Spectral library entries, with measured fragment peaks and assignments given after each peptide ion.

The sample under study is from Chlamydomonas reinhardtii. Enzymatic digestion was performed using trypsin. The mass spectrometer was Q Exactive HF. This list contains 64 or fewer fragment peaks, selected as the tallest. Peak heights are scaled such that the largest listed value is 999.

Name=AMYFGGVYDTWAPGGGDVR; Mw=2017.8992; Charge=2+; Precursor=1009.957
Ion m/z & height & assignment \\
136.075 & 51 & imm Y \\
191.099 & 11 &  \\
203.084 & 36 & b2 \\
210.203 & 26 &  \\
231.195 & 14 &  \\
274.187 & 143 & y2 \\
283.143 & 25 &  \\
313.653 & 24 &  \\
366.148 & 79 & b3 \\
440.451 & 40 &  \\
657.331 & 814 & y7 \\
728.369 & 224 & y8 \\
914.443 & 143 & y9 \\
1015.501 & 434 & y10 \\
1055.723 & 173 &  \\
1130.526 & 235 & y11 \\
1293.581 & 999 & y12 \\
1408.966 & 270 &  \\
1506.686 & 842 & y15 \\
Assignment confidence: 0.99

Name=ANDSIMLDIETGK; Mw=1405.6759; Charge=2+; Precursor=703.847
Ion m/z & height & assignment \\
101.071 & 21 &  \\
110.071 & 24 &  \\
115.086 & 21 &  \\
120.081 & 37 &  \\
129.102 & 70 & y1-H2O \\
130.086 & 18 & y1-NH3 \\
136.076 & 75 &  \\
147.112 & 38 & y1 \\
159.088 & 99 &  \\
169.097 & 20 &  \\
173.128 & 26 & int SI-CO \\
175.119 & 80 &  \\
180.076 & 25 &  \\
185.129 & 43 &  \\
186.087 & 51 & b2 \\
201.123 & 54 & int SI \\
201.997 & 27 &  \\
204.134 & 34 & y2 \\
211.143 & 29 &  \\
256.168 & 45 &  \\
272.171 & 145 &  \\
281.123 & 21 &  \\
305.182 & 139 & y3 \\
309.719 & 65 &  \\
332.163 & 54 & int SIM \\
343.124 & 72 &  \\
353.105 & 138 &  \\
360.156 & 120 & int MLD \\
370.135 & 112 & b4-H2O \\
478.241 & 102 &  \\
547.303 & 200 & y5 \\
662.327 & 334 & y6 \\
773.402 & 575 &  \\
775.415 & 221 & y7 \\
784.848 & 338 &  \\
906.462 & 999 & y8 \\
1304.681 & 550 &  \\
Assignment confidence: 0.99